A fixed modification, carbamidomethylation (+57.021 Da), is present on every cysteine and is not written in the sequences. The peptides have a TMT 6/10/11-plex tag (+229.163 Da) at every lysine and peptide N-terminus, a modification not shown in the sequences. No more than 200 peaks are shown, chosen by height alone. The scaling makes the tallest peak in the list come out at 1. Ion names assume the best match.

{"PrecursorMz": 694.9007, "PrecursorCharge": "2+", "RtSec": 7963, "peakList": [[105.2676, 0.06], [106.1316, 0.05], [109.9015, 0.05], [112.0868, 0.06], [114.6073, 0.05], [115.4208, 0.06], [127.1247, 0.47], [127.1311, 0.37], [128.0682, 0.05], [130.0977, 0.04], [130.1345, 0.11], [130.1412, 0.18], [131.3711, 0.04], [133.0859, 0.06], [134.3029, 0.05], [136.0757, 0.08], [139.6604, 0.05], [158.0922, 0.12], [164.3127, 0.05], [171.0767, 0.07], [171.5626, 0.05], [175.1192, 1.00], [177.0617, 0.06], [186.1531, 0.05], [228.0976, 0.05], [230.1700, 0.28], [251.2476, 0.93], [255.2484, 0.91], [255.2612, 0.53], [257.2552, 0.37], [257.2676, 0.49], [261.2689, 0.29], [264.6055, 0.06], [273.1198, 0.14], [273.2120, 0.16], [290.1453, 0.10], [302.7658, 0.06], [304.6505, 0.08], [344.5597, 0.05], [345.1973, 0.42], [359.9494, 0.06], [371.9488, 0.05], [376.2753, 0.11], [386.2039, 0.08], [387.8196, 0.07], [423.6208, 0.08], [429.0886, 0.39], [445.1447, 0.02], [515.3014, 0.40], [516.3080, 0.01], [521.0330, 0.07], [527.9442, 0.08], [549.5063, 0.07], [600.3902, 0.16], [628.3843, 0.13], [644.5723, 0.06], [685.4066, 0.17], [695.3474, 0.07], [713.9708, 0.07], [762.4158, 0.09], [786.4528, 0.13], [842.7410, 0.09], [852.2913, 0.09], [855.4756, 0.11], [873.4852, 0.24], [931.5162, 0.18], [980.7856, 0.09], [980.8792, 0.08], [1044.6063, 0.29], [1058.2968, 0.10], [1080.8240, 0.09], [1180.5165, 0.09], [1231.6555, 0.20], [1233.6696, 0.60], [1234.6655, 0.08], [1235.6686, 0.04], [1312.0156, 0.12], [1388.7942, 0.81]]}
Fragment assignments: y1 (175.1192) | y2 (290.1453) | y9 (931.5162) | y10 (1044.6063) | b1 (345.1973) | b3 (515.3014) | b4 (628.3843) | b5 (685.4066) | b6 (786.4528) | b7 (873.4852) | y1-NH3 (158.0922) | y2-NH3 (273.1198) | y3-NH3 (386.2039) | b7-H2O (855.4756) | a4 (600.3902) | p (1388.7942) | imm(R-NH3) (112.0868) | tag ion (230.1700) | reporter ion (127.1247) | reporter ion (127.1311) | reporter ion (130.1345) | reporter ion (130.1412) | b3 isotope (516.3080)
Candidate peptides:
#1 DLGLGTSLLDR	0.99
Mods: only the fixed ones
Molecular formula: C57[13C]4H106N15[15N]O20
Error: -0.4 ppm
Explained intensity: 43%
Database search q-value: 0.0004
Order not shown by the fragments: none

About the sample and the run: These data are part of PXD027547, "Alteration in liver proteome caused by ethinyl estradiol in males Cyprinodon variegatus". Taxon: Cyprinodon variegatus. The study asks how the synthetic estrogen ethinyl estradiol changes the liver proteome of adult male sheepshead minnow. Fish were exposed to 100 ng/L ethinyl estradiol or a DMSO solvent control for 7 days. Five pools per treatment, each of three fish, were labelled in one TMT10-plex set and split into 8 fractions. The sample: run type: fraction series; material: liver; sex: male; TMT mix: 5 ethinyl estradiol 100 ng/L pools and 5 solvent control (DMSO) pools; time: 7 days exposure. Enzymatic digestion was performed using trypsin. Instrument | LTQ Orbitrap Elite.